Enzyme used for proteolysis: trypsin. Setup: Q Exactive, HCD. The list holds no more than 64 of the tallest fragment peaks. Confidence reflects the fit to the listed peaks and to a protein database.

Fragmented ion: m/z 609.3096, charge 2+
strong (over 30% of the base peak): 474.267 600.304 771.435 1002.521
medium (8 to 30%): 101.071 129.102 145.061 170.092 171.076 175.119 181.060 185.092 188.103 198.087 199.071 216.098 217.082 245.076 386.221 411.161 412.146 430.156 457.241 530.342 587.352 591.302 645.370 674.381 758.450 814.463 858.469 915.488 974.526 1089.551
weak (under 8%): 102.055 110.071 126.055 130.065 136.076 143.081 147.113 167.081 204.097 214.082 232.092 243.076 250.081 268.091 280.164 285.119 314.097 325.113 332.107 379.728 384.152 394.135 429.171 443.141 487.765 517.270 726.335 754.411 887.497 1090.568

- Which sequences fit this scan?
    QSSGSPSLPTTR | 0.99

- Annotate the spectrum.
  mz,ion
101.071,a1
145.061,internal SG
167.081,internal SP-H2O
175.119,y1
185.092,internal SP
188.103,a2
198.087,b2-H2O
199.071,b2-NH3
214.082,internal SSG-H2O
216.098,b2
232.092,internal SSG
285.119,b3-H2O
386.221,y7(2+)
429.171,b5-H2O
430.156,b5-NH3
457.241,y4-NH3
474.267,y4
587.352,y5
600.304,precursor-H2O(2+)
674.381,y6
726.335,b8-H2O
754.411,y7-NH3
771.435,y7
858.469,y8
915.488,y9
1002.521,y10
1089.551,y11

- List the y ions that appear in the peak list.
  y1, y4, y5, y6, y7, y8, y9, y10 and y11.

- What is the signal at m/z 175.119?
  The ion observed at m/z 175.119 is y1. It represents the last residue (R), charge 1+.

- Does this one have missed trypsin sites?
  No site was missed.